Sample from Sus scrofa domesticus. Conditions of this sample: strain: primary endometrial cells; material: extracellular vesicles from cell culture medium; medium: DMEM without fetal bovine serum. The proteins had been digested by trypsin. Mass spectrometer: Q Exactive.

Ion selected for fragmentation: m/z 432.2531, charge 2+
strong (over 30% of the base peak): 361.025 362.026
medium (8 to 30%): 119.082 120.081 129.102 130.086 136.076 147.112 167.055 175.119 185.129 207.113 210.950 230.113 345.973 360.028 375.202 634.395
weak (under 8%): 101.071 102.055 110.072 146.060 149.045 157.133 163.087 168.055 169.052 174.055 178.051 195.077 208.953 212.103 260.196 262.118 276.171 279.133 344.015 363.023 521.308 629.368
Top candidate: TQIFNLK, probability 0.95
Monoisotopic mass: 862.4913 Da; Error: +0.5 ppm; Cleavages seen: 4 of 6; Protein: Glutamate ionotropic receptor AMPA type subunit 4 (A0A8D0Q0I8); Residues: 174-180; Protein's organism: Sus scrofa; Observed mass: 862.492 Da; Residues the ladder does not order: T1-Q2, F4-N5
Fragment matches: 101.071 is immonium Q, 120.081 is immonium F, 129.102 is y1-H2O, 130.086 is y1-NH3, 147.112 is y1, 212.103 is b2-H2O, 230.113 is b2, 260.196 is y2, 521.308 is y4, 634.395 is y5